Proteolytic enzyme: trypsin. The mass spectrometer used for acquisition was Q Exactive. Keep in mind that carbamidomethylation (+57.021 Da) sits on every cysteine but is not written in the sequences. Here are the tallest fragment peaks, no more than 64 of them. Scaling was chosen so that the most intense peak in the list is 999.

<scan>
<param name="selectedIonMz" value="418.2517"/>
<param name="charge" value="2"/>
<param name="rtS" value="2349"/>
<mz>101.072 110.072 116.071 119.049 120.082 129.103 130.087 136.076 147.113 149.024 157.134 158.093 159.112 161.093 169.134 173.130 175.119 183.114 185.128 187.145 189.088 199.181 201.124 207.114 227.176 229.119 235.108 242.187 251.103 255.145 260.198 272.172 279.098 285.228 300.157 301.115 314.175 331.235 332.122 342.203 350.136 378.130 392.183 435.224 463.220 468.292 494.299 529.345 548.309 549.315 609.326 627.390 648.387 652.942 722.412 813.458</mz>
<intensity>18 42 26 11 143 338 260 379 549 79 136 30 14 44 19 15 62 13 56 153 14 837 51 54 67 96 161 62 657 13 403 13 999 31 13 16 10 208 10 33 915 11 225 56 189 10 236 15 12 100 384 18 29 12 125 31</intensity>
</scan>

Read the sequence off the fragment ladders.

Converting the precursor at m/z 418.2517 (2+) to neutral mass gives 834.489 Da.

For the y series, read from the C-terminus and start from water plus a proton (19.018):
y1 147.113: +128.095 = K
y2 260.198: +113.085 = L/I
y3 331.235: +71.037 = A
y4 494.299: +163.064 = Y
y5 609.326: +115.027 = D
y6 722.412: +113.086 = L/I
Interval from the last y ion to the full peptide (MH+): 113.08 = L/I

The b series goes from the N-terminus, and its starting value is a proton (1.007):
b2 227.176: +226.169 = maybe L/I + L/I
b3 342.203: +115.027 = D

The peptide in the match is LIDYAIK, at 834.485 Da by calculation. Caveat: nothing in these steps tells L from I.

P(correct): 99%
Matched peaks: 129.103 [y1-H2O] | 130.087 [y1-NH3] | 136.076 [imm Y] | 147.113 [y1] | 157.134 [internal-AI-CO] | 185.128 [internal-AI] | 199.181 [a2] | 201.124 [internal-ID-CO] | 207.114 [internal-YA-CO] | 227.176 [b2] | 229.119 [internal-ID] | 235.108 [internal-YA] | 242.187 [y2-H2O] | 251.103 [internal-DY-CO] | 260.198 [y2] | 279.098 [internal-DY] | 331.235 [y3] | 342.203 [b3] | 350.136 [internal-DYA] | 392.183 [internal-IDY] | 463.220 [internal-IDYA] | 494.299 [y4] | 609.326 [y5] | 722.412 [y6]